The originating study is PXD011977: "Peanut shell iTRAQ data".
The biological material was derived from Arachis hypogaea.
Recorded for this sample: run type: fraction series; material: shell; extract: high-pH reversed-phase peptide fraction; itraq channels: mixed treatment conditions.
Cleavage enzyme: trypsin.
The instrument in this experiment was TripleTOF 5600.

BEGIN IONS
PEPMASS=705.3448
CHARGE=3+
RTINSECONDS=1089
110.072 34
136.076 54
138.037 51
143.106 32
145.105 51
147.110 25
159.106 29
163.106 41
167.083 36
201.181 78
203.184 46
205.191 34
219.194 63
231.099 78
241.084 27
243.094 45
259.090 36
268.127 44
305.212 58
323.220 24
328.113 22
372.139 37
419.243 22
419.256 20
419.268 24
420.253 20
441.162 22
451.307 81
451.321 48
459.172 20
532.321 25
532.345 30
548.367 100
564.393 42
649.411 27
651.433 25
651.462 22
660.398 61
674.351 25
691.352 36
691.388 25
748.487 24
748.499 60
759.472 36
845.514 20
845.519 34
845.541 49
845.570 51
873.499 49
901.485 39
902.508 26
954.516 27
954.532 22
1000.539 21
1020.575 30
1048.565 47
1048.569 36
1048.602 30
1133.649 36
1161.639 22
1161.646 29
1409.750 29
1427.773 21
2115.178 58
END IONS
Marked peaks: intact tag (305.21); immonium Y (136.08); y5 (845.54); y1 (451.32); b2 (243.09); y2 (564.39); b3 (372.14); y3 (651.43); y4 (748.49); b4-H2O (441.16); b4 (459.17)
Candidates:
1. (+42.01)-AEESQYETSTTPPSLK(+304.21): 99%
Modified residues: acetylation on the N-terminus and an iTRAQ 8-plex tag on K16
Precursor error: -11.5 ppm
Intensity explained: 18%
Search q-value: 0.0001
Precursor neutral mass: 2113.013 Da
Order not shown by the fragments: A1-E2, Q5-T11